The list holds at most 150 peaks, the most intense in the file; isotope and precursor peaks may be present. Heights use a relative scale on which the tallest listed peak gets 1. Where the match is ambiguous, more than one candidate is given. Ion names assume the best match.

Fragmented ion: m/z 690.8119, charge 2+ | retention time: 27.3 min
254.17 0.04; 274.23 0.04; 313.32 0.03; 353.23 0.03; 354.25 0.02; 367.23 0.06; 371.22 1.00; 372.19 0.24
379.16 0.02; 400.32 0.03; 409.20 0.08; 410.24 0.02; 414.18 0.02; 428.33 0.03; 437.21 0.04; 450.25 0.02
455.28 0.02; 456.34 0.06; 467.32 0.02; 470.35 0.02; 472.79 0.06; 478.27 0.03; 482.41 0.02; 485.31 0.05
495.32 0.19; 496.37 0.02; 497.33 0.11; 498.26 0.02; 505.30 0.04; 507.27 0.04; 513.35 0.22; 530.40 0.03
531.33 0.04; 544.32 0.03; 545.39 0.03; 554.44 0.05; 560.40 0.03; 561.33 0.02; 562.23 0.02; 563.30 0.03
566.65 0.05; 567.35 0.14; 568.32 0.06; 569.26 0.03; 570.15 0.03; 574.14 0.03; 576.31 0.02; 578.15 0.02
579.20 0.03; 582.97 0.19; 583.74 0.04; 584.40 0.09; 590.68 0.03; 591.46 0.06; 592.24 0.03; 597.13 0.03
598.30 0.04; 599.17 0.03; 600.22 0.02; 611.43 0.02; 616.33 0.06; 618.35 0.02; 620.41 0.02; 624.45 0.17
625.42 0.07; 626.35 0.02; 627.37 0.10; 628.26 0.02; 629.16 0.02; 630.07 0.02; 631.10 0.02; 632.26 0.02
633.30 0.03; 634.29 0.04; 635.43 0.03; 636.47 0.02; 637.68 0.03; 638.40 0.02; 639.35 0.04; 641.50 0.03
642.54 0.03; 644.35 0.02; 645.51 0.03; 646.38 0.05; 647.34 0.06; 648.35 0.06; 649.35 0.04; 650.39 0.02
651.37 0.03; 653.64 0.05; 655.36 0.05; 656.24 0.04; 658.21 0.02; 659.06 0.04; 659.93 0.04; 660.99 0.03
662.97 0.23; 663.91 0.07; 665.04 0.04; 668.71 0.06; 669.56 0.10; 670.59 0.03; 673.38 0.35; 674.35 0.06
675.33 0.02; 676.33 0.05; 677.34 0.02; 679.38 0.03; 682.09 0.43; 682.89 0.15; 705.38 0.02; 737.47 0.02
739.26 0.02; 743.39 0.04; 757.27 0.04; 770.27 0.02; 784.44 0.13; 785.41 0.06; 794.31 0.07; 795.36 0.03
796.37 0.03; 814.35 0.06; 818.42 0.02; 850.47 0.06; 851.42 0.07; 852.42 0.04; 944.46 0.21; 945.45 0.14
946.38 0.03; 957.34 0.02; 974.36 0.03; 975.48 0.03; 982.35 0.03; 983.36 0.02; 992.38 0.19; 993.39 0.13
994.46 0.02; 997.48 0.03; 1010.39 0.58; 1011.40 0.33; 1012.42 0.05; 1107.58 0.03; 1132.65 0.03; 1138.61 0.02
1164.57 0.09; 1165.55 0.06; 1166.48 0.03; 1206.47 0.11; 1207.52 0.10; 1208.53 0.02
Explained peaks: -
Top hit: not identified

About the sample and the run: Conditions of this sample: run type: standard; material: synthetic tryptic peptide pool. MS/MS on Orbitrap Fusion ETD, fragmentation by CID. Fragment tolerance: 0.5 m/z. Origin: chemical peptide synthesis.